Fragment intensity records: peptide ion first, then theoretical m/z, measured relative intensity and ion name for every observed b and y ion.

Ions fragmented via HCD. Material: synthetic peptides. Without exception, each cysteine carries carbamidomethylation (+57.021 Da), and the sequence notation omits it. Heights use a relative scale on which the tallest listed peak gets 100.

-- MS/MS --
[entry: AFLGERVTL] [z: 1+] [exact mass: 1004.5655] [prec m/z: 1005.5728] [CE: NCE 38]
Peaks
219.113 <100> "b2"; 674.362 <80> "b6"; 488.319 <33> "y4"; 389.218 <24> "b4"; 332.197 <22> "b3";
874.478 <16> "b8"

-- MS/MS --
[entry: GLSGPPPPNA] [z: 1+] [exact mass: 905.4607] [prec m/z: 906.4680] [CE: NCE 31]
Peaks
495.256 <100> "y5"; 592.309 <78> "y6"; 398.203 <78> "y4"; 509.272 <17> "b6"; 301.151 <15> "y3";
412.219 <11> "b5"; 649.330 <9> "y7"; 606.325 <5> "b7"; 315.166 <2> "b4"; 817.420 <2> "b9";
171.113 <2> "b2"; 736.362 <2> "y8"; 204.098 <2> "y2"; 258.145 <1> "b3"

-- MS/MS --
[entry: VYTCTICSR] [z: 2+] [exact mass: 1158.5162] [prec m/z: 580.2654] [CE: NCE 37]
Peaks
897.392 <100> "y7"; 636.313 <59> "y5"; 796.344 <54> "y6"; 898.380 <31> "b7"; 535.266 <28> "y4";
422.182 <28> "y3"; 263.139 <23> "b2"; 1060.455 <14> "y8"; 175.119 <11> "y1"; 262.151 <10> "y2";
398.676 <4> "y6²⁺"; 364.187 <3> "b3"; 449.199 <1> "y7²⁺"; 268.136 <1> "y4²⁺"; 318.660 <1> "y5²⁺"